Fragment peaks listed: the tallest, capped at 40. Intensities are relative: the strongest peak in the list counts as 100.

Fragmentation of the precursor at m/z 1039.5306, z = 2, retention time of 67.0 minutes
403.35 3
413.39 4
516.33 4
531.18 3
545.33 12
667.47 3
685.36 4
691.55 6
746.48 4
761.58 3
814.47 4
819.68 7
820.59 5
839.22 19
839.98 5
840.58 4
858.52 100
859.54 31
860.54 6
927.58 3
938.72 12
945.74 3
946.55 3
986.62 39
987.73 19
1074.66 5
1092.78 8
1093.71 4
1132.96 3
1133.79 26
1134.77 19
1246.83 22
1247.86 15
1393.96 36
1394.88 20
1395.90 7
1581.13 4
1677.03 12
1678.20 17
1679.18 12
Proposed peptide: SDAQPSVFLFKPSEEQLR
Conf.: very high
Next best: none in contention
PTMs: none
Elemental formula: C93H144N24O30
Error: -0.7 ppm
Intensity explained: 82%
Bond coverage: 9 of 17
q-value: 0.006
Protein match: Ig-like domain-containing protein (JEQ12_013893, A0A836A6X3)
Organism: Ovis aries
Cleavage: one end was not made by the enzyme
Order taken from the database: S1-D2, A3-Q4, P5-V7, S13-E14, E15-R18
Ions assigned:
y4: 545.33
b7-H2O: 667.47
b7: 685.36
y6: 761.58
b8-H2O: 814.47
y14^2: 839.22
y7-H2O: 840.58
y7: 858.52
y7 M+1: 859.54
b9-H2O: 927.58
y16^2: 938.72
b9: 945.74
y8: 986.62
y8 M+1: 987.73
b10-H2O: 1074.66
b10: 1092.78
b10 M+1: 1093.71
y9: 1133.79
y9 M+1: 1134.77
y10: 1246.83
y10 M+1: 1247.86
y11: 1393.96
y11 M+1: 1394.88
y14: 1677.03

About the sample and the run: The sample derives from Ovis aries. Sample details: strain: Ile-de-France; material: granulosa cells from preovulatory follicles; fraction: gel band 3. The protease here was trypsin. The instrument in this experiment was LTQ Orbitrap Velos. Fragment m/z values are accurate only to about 0.5.